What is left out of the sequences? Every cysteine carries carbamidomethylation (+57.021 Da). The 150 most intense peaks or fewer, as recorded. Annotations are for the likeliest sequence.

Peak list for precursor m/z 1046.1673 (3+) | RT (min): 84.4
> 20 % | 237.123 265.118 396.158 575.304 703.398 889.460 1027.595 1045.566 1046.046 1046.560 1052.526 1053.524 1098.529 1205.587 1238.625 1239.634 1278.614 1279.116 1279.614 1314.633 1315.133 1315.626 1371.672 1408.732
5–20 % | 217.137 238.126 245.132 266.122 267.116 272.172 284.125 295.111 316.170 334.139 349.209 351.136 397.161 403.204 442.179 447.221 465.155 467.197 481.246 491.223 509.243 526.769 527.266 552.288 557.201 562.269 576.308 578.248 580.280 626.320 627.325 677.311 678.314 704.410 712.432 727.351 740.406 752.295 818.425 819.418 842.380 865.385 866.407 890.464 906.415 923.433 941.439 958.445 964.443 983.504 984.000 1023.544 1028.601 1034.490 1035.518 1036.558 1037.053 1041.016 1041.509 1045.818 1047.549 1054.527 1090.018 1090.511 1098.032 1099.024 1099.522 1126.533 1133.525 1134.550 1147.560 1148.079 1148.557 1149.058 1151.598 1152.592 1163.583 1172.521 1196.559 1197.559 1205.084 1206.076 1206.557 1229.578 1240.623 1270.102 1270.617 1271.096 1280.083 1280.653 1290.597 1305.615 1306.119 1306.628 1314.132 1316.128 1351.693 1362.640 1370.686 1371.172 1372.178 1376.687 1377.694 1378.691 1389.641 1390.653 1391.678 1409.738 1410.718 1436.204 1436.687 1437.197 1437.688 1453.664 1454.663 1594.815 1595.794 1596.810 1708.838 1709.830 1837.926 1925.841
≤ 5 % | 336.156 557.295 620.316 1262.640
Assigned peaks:
int ML-CO: 217.14
a2: 237.12
a2 iso1: 238.13
int ML: 245.13
b2: 265.12
b2 iso1: 266.12
int YM-CO: 267.12
int YM: 295.11
int MLA: 316.17
int AFD: 334.14
y3: 349.21
b3: 396.16
b3 iso1: 397.16
int LAFD: 447.22
a4: 481.25
b4: 509.24
y9^2+: 526.77
y9^2+ iso1: 527.27
a5: 552.29
y5-H2O: 557.30
b5-H2O: 562.27
y5: 575.30
y5 iso1: 576.31
b5: 580.28
y6: 703.40
b6: 727.35
y7: 818.43
b7: 842.38
y8: 889.46
y8 iso1: 890.46
b8-H2O: 923.43
b8: 941.44
y17^2+: 983.50
y17^2+ iso1: 984.00
y18^2+: 1041.02
y18^2+ iso1: 1041.51
y9: 1052.53
y9 iso1: 1053.52
y9 iso2: 1054.53
y19-NH3^2+: 1090.02
y19-NH3^2+ iso1: 1090.51
y19^2+: 1098.53
y19^2+ iso1: 1099.02
y19^2+ iso2: 1099.52
y10: 1151.60
y10 iso1: 1152.59
y21-H2O^2+: 1196.56
y21^2+: 1205.59
y11: 1238.63
y11 iso1: 1239.63
y22-H2O^2+: 1270.10
y22^2+: 1279.12
y22^2+ iso1: 1279.61
y23-H2O^2+: 1305.62
y23-H2O^2+ iso1: 1306.12
y23-H2O^2+ iso2: 1306.63
y23^2+: 1314.63
y23^2+ iso1: 1315.13
y23^2+ iso2: 1315.63
y23^2+ iso3: 1316.13
y12: 1351.69
y24-NH3^2+: 1362.64
y13: 1408.73
y13 iso1: 1409.74
y25^2+: 1436.69
y25^2+ iso1: 1437.20
y25^2+ iso2: 1437.69
y14: 1594.82
y15: 1708.84
y15 iso1: 1709.83
Top hit: TYMLAFDVN[+0.9840]DEKNWGLSVYADKPETTK [0.55] / TYMLAFDVNDEKNWGLSVYADKPETTK isolated at M+1 [0.35] / TYMLAFDVNDEKN[+0.9840]WGLSVYADKPETTK [0.05]
Protein's organism: Homo sapiens

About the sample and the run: The sample comes from Homo sapiens. Wound fluid proteins separated by gel; gel regions excised, reduced, alkylated, in-gel trypsin digested; retention time peptide standards spiked; nano-LC with trap column, 90 min gradient; Q Exactive HF data-dependent acquisition, label-free. Sample details: material: wound fluid; clinical group: fingertip amputation wound; treatment: silicone finger cap. enzyme=trypsin. The mass spectrometer was Q Exactive HF.